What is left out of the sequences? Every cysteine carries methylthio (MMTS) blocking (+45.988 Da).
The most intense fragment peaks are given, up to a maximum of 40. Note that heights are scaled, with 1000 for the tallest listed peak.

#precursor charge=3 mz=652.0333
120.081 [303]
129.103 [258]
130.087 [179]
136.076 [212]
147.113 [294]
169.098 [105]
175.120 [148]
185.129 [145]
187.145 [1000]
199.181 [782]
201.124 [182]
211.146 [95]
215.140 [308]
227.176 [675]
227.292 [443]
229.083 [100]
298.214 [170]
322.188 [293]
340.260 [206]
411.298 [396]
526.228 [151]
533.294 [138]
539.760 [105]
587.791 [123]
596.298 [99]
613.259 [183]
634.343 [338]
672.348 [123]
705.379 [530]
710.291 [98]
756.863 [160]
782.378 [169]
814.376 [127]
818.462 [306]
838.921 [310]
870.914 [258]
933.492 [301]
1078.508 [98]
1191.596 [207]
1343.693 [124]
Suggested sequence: IILAISPANQDLATSDAIK
Assignment confidence: weak, 50%
Close rivals: IILAISPANQDIATSDAIK, weak, 50%
Mass alone cannot separate the I and L versions.
Observed mass: 1953.078 Da
Explained peaks (top candidate):
m/z 129.103: y1-H2O
m/z 130.087: y1-NH3
m/z 147.113: y1
m/z 169.098: internal-PA
m/z 185.129: internal-LA
m/z 199.181: a2
m/z 201.124: internal-IS
m/z 227.176: b2
m/z 298.214: internal-ILA
m/z 340.260: b3
m/z 411.298: b4
m/z 526.228: internal-PANQD
m/z 533.294: y5
m/z 634.343: y6
m/z 672.348: y13++
m/z 705.379: y7
m/z 818.462: y8
m/z 933.492: y9
m/z 1343.693: y13

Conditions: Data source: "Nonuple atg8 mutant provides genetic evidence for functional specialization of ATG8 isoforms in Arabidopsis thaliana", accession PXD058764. Material from Arabidopsis thaliana was analysed. Sample conditions: strain: Col-0; material: seedlings, 7-day-old; extract: streptavidin pull-down of biotinylated proteins, on-bead trypsin digest. Cleaved with trypsin. The measurements used Orbitrap Exploris 480 as the mass spectrometer and HCD for fragmentation.